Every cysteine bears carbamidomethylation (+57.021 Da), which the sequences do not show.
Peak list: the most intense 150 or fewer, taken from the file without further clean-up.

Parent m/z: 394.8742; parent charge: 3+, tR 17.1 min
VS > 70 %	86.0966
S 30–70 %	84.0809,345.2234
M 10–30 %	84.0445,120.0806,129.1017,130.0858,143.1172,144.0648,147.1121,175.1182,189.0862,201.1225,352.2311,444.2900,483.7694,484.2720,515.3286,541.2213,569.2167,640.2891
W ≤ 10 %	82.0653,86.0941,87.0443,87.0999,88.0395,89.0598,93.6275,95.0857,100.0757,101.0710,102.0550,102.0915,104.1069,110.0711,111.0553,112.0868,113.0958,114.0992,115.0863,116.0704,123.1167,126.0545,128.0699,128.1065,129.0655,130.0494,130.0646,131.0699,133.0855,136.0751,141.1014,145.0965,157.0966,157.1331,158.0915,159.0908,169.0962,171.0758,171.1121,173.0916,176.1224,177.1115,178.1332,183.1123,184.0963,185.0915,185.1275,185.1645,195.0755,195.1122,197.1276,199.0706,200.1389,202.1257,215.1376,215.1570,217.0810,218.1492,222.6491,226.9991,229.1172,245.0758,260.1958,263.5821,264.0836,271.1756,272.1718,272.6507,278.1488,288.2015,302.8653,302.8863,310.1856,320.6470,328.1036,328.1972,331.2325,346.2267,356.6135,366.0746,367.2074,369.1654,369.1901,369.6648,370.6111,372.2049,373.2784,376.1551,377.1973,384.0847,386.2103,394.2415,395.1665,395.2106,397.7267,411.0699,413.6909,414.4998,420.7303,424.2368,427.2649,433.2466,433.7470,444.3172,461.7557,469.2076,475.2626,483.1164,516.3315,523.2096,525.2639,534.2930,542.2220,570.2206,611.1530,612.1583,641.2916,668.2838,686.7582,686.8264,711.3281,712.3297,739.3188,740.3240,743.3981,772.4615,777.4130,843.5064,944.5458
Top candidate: unassigned
Observed mass: 1181.601 Da

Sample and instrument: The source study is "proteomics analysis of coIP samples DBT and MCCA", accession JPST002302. Source organism: Mus musculus. Experimental condition: genotype: wild type; treatment: anti-MCCA antibody pull-down. Protease for the digest: trypsin. Note that the data were acquired on Q Exactive with HCD fragmentation.